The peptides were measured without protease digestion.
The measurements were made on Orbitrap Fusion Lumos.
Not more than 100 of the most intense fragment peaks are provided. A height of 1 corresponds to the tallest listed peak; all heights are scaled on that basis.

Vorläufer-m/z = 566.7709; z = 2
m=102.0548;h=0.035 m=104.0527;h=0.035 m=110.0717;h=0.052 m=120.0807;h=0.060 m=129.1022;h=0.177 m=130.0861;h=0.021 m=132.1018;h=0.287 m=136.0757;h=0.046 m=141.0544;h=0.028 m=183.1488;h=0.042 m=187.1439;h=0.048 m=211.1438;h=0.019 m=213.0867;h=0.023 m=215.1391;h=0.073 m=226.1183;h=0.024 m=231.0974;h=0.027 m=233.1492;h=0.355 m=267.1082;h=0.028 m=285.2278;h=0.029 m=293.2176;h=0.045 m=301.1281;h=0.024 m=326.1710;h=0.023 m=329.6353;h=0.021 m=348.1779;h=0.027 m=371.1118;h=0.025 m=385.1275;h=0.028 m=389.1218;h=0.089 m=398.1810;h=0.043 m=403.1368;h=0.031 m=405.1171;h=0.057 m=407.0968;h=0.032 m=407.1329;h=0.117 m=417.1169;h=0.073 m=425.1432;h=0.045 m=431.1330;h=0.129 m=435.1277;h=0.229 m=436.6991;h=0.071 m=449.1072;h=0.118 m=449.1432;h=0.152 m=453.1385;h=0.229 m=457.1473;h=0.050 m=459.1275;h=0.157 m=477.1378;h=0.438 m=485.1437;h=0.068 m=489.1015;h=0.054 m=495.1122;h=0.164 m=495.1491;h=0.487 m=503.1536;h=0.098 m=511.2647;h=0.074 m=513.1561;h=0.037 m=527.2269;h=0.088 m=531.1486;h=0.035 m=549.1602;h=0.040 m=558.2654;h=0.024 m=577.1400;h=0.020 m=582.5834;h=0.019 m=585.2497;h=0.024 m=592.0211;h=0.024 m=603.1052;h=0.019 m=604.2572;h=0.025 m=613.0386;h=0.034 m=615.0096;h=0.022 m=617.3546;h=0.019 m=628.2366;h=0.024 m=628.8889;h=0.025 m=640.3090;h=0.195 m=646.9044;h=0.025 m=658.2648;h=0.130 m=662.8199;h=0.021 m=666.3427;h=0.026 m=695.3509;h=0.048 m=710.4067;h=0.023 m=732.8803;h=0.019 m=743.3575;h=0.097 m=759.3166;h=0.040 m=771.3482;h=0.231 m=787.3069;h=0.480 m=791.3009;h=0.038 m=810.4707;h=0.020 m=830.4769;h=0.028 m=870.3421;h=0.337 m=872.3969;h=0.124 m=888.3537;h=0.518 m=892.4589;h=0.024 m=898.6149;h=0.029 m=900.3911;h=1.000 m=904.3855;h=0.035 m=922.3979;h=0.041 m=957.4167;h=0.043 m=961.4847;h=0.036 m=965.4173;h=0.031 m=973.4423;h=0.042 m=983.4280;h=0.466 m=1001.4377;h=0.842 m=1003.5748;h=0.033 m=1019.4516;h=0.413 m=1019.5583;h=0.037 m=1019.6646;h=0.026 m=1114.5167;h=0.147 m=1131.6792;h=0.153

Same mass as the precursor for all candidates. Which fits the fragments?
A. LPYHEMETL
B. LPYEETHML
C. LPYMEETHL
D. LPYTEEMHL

Answer: A

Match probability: 99%
Assignments:
- 102.0548: imm E
- 104.0527: imm M
- 110.0717: imm H
- 132.1018: y1
- 136.0757: imm Y
- 183.1488: a2
- 211.1438: b2
- 215.1391: y2-H2O
- 233.1492: y2
- 398.1810: internal PYH
- 511.2647: b4
- 527.2269: internal PYHE
- 640.3090: b5
- 658.2648: internal PYHEM
- 743.3575: a6
- 771.3482: b6
- 787.3069: internal PYHEME
- 872.3969: a7
- 900.3911: b7
- 904.3855: y7-H2O
- 922.3979: y7
- 973.4423: a8
- 983.4280: b8-H2O
- 1001.4377: b8
- 1019.4516: y8